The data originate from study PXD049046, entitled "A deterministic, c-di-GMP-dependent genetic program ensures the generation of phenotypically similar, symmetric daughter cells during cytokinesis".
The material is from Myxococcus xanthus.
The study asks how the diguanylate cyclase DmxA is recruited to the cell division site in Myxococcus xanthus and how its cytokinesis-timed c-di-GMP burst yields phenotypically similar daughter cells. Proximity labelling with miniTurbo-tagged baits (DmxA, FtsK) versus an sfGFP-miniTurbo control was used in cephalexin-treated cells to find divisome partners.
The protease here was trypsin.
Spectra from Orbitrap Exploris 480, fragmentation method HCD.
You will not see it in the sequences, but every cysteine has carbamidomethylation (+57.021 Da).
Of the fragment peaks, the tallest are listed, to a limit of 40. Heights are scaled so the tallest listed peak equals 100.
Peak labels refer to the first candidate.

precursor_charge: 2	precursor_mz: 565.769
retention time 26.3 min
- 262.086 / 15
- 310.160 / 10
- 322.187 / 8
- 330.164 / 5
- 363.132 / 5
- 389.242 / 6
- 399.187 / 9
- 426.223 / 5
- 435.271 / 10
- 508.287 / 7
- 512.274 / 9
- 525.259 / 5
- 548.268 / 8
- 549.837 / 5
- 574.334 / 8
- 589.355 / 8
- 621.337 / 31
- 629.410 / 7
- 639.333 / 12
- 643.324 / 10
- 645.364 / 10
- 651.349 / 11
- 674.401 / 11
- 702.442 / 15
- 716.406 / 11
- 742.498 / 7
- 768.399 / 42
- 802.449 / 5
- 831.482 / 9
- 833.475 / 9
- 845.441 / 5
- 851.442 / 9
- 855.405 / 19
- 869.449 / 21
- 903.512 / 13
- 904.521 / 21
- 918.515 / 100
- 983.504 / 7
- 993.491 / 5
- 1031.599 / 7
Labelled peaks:
m/z 322.187: y2
m/z 435.271: y3
m/z 621.337: y5
m/z 768.399: y6
m/z 869.449: y7
m/z 983.504: y8
m/z 262.086: b2
m/z 363.132: b3
m/z 851.442: y7-H2O
m/z 426.223: y7-H2O^2+
Candidates:
* M[Oxidation]NTFGELFR [firm]
Bond coverage: 6 of 8
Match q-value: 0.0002
From protein: Chorismate synthase (aroC, A0AAE6KSR8)
Protein positions: 1-9
Organism: Myxococcus xanthus
Probable second peptide in the scan: VISELSILEK, charge 2, m/z 565.84; its peaks: y3 389.242, y5 589.355, y6 702.442, y7 831.482, y8 918.515, y9 1031.599